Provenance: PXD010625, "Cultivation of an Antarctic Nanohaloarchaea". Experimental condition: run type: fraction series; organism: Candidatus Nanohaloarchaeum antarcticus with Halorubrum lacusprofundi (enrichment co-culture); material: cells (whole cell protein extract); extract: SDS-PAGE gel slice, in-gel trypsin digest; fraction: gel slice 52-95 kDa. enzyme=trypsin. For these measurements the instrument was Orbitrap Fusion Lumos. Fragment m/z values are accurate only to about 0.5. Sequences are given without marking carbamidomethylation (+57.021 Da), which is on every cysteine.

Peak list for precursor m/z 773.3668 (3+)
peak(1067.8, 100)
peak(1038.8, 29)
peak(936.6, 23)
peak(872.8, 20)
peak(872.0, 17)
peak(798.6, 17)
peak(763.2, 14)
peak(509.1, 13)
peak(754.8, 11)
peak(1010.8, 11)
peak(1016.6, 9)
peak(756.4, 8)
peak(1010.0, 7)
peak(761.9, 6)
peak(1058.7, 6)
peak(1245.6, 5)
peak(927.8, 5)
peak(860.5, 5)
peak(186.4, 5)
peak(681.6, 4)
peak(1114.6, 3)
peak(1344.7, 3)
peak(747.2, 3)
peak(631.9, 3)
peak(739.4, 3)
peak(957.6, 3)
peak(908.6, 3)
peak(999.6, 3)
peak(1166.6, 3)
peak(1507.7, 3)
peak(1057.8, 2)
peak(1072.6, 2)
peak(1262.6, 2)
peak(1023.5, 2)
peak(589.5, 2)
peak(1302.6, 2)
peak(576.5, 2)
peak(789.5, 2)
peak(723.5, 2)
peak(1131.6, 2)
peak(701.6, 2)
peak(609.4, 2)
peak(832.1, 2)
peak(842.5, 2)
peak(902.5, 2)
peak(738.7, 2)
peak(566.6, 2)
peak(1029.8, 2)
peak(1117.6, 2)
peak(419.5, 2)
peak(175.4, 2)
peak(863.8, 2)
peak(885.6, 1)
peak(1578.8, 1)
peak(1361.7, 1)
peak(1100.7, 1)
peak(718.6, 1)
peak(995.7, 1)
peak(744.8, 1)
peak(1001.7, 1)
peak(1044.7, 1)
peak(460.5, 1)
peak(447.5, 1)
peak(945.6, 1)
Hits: {"GKGGFEFAYVMDNLAEERER": "near certain, 99%"}
Modified residues: none; Molecular formula: C101H152N28O33S; Monoisotopic mass: 2317.0797 Da; Precursor mass error: -0.5 ppm
Matched peaks: 509.1 (y12 3+ or y8 2+), 576.5 (b6), 589.5 (y4), 631.9 (y10 2+), 681.6 (y11 2+), 723.5 (b7), 754.8 (y19 3+ or y12-NH3 2+), 756.4 (b14-H2O 2+), 763.2 (y12 2+), 798.6 (y13 2+), 872.0 (y14 2+), 936.6 (y15 2+), 957.6 (b9), 1010.0 (y16 2+), 1016.6 (y8), 1038.8 (y17 2+), 1072.6 (b19 2+), 1114.6 (y9-NH3), 1245.6 (y10-NH3), 1262.6 (y10), 1302.6 (b12), 1344.7 (y11-NH3), 1361.7 (y11), 1507.7 (y12-NH3)